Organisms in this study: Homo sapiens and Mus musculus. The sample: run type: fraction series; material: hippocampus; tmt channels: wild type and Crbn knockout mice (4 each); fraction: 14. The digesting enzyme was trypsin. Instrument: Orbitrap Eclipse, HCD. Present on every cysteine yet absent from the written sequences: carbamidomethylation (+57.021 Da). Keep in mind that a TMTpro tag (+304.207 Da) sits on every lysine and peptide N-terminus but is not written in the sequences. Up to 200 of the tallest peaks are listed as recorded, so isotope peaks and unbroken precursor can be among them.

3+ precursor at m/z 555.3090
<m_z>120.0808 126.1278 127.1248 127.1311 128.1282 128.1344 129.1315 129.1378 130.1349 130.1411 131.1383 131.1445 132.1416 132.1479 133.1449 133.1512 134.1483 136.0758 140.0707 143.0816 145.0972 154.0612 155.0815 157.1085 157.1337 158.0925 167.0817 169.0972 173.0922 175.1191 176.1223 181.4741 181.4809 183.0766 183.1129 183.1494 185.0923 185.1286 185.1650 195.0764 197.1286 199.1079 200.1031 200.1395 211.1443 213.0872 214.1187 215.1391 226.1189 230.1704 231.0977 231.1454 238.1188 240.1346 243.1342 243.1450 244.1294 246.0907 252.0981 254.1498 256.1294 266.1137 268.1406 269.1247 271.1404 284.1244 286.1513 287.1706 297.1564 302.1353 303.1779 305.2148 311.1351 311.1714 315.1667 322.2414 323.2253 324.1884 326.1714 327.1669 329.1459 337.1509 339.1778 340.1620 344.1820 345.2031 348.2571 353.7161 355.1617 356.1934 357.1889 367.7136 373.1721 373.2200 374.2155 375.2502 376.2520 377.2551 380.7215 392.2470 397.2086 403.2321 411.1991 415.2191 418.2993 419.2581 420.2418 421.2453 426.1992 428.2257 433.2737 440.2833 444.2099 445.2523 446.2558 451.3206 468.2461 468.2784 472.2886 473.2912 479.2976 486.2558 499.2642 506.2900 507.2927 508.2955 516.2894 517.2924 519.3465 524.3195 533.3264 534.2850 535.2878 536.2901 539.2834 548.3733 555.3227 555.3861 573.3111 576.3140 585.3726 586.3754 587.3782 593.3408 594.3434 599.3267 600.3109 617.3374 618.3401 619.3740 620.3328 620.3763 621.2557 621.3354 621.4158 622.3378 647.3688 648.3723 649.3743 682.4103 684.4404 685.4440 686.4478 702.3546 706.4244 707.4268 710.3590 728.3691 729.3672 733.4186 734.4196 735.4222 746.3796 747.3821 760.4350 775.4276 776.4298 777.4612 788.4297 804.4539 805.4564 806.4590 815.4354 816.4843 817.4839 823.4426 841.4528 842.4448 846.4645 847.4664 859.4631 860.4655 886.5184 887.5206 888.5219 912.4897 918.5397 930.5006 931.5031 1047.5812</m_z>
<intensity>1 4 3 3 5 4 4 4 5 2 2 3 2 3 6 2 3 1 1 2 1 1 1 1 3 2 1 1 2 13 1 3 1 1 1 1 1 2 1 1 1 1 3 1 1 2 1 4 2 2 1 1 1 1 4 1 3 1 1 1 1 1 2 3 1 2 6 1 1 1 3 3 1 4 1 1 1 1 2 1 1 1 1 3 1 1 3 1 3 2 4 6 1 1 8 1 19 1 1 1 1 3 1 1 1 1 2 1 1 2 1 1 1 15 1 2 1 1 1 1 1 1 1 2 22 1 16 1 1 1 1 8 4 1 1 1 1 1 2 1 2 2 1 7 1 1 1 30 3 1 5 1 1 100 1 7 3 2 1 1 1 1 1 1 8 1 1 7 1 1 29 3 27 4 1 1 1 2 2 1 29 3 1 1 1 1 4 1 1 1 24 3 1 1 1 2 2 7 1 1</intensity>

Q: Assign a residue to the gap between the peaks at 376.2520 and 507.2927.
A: The observed gap, 131.0407, agrees with the residue mass of methionine (M), 131.0405.

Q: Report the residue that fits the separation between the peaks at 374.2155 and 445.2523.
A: For a gap of 71.0368, the match is alanine (A), with residue mass 71.0371.

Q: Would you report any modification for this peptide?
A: The answer is no.

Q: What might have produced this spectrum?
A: AMNLALETAAAQR
Match probability: 0.99
Lower-ranked matches: none

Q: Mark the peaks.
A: y_1 (175.12) | y_2 (303.18) | y_3 (374.22) | y_4 (445.25) | y_5 (516.29) | y_6 (617.34) | y_7 (746.38) | y_8 (859.46) | y_9 (930.50) | b_1 (376.25) | b_2 (507.29) | b_3 (621.34) | b_4 (734.42) | b_5 (805.46) | b_6 (918.54) | b_7 (1047.58) | y_1-H2O (157.11) | y_1-NH3 (158.09) | y_2-NH3 (286.15) | y_3-NH3 (357.19) | y_4-NH3 (428.23) | y_5-NH3 (499.26) | y_6-H2O (599.33) | y_6-NH3 (600.31) | y_7-H2O (728.37) | y_8-H2O (841.45) | y_8-NH3 (842.44) | y_9-H2O (912.49) | b_5-NH3 (788.43) | a_1 (348.26) | a_2 (479.30) | a_3 (593.34) | a_4 (706.42) | a_5 (777.46) | AA internal (143.08) | TA-CO internal (145.10) | TA-H2O internal (155.08) | LA-CO internal (157.13) | TA internal (173.09) | LA internal (185.13) | AQ internal (200.10) | ET-H2O internal (213.09) | AAA internal (214.12) | LE-CO internal (215.14) | TAA-H2O internal (226.12) | ET internal (231.10) | LE internal (243.13) | TAA internal (244.13) | MN internal (246.09) | AAQ internal (271.14) | ETA-H2O internal (284.12) | ETA internal (302.14) | TAAA internal (315.17) | LET-H2O internal (326.17) | LET internal (344.18) | ETAA internal (373.17) | ALET internal (415.22) | cleaved tag (305.21) | reporter ion (126.13) | reporter ion (127.12) | reporter ion (127.13) | reporter ion (128.13) | reporter ion (128.13) | reporter ion (129.13) | reporter ion (129.14) | reporter ion (130.13) | reporter ion (130.14) | reporter ion (131.14) | reporter ion (131.14) | reporter ion (132.14) | reporter ion (132.15) | reporter ion (133.14) | reporter ion (133.15) | reporter ion (134.15) | y_1 isotope (176.12) | b_1 isotope (377.26) | y_4 isotope (446.26) | b_2 isotope (508.30) | y_5 isotope (517.29) | a_3 isotope (594.34) | y_6 isotope (618.34) | b_3 isotope (622.34) | a_4 isotope (707.43) | y_7-H2O isotope (729.37) | b_4 isotope (735.42) | y_7 isotope (747.38) | b_5 isotope (806.46) | y_8 isotope (860.47) | y_9 isotope (931.50)

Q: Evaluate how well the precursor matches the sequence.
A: Taking 555.3089 as the calculated m/z, the error equals +0.2 ppm.

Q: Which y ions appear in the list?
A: y1, y2, y3, y4, y5, y6, y7, y8 and y9.

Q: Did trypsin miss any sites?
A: Zero missed sites.